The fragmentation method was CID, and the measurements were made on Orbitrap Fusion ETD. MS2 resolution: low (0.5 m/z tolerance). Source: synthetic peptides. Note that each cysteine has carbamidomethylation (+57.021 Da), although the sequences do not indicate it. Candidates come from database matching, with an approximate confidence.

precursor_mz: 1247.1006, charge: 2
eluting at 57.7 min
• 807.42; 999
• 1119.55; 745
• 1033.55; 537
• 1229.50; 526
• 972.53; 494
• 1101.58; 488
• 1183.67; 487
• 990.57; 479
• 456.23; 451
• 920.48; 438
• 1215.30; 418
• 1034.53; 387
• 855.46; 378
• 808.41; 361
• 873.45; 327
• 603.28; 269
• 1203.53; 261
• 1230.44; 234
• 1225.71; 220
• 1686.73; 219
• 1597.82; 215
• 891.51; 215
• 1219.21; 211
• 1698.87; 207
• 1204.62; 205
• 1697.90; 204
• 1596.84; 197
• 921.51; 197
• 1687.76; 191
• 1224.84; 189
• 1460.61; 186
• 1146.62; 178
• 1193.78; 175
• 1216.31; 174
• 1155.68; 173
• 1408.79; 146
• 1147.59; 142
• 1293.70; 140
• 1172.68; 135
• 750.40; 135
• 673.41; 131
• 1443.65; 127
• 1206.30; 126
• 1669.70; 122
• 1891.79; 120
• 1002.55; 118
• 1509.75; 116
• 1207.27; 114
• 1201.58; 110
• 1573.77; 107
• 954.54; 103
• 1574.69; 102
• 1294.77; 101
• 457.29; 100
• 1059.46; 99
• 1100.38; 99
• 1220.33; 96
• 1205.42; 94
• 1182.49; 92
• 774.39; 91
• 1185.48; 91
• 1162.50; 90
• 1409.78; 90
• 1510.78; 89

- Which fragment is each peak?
  456.23 -> y4, 603.28 -> y5, 750.40 -> y6, 807.42 -> y7, 920.48 -> y8, 1033.55 -> y9, 1146.62 -> y10, 1293.70 -> y11, 1408.79 -> y12, 1509.75 -> y13, 1596.84 -> y14, 1697.90 -> y15, 1460.61 -> b12, 1573.77 -> b13, 1686.73 -> b14, 1182.49 -> b10-18, 1443.65 -> b12-17, 1669.70 -> b14-17, 457.29 -> y4 13C, 808.41 -> y7 13C, 921.51 -> y8 13C, 1034.53 -> y9 13C, 1147.59 -> y10 13C, 1294.77 -> y11 13C, 1409.78 -> y12 13C, 1510.78 -> y13 13C, 1574.69 -> b13 13C, 1597.82 -> y14 13C, 1687.76 -> b14 13C, 1698.87 -> y15 13C

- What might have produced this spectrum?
  M[Oxidation]ENYNQTSTDFILLGFFPPSR
Conf.: highly likely, 90%